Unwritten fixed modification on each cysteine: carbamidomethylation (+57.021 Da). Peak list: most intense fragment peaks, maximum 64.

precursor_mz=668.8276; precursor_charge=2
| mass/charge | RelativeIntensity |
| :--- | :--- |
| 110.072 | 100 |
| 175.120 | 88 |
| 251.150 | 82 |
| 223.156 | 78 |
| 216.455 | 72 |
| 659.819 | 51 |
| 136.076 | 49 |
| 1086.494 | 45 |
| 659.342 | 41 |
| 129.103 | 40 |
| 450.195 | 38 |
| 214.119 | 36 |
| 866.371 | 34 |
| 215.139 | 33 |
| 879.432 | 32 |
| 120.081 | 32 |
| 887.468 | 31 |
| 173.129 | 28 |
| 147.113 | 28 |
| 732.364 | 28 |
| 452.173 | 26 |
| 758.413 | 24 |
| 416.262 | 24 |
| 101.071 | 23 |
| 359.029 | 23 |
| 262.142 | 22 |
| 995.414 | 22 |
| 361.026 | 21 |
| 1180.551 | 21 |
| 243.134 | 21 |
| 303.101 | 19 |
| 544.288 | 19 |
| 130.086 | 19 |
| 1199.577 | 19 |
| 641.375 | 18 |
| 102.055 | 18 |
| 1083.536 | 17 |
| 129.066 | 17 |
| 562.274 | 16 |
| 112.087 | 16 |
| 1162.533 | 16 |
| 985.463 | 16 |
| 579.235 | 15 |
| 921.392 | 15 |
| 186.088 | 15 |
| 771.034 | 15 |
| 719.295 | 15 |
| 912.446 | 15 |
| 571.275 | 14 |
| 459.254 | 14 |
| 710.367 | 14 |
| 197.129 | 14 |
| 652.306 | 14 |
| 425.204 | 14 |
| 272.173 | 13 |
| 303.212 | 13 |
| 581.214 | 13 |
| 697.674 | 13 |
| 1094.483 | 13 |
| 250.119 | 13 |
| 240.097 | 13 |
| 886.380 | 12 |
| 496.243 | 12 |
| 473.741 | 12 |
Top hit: HLTVQMMAYDK
Chance of being right: 0.99
Competing matches: none in contention
Modified residues: none; Mass error: +6.8 ppm; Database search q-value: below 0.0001; Protein's organism: Homo sapiens; Measured neutral mass: 1335.641 Da; Residues the ladder does not order: Q5-M6
Peak assignments: immonium Q (101.071) | immonium H (110.072) | y1-H2O+ (129.103) | y1-NH3+ (130.086) | immonium Y (136.076) | y1+ (147.113) | a2+ (223.156) | b2+ (251.150) | y2+ (262.142) | y3+ (425.204) | y4+ (496.243) | parent-H2O++ (659.819) | b6+ (710.367) | y7+ (886.380) | b8+ (912.446) | y8+ (985.463) | y9+ (1086.494) | y10+ (1199.577)

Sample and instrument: Taxon: Homo sapiens. The sample: material: brain tissue; clinical group: idiopathic Parkinson's disease. Protein digestion was performed with trypsin. The spectra come from Q Exactive HF, and fragmentation was by HCD.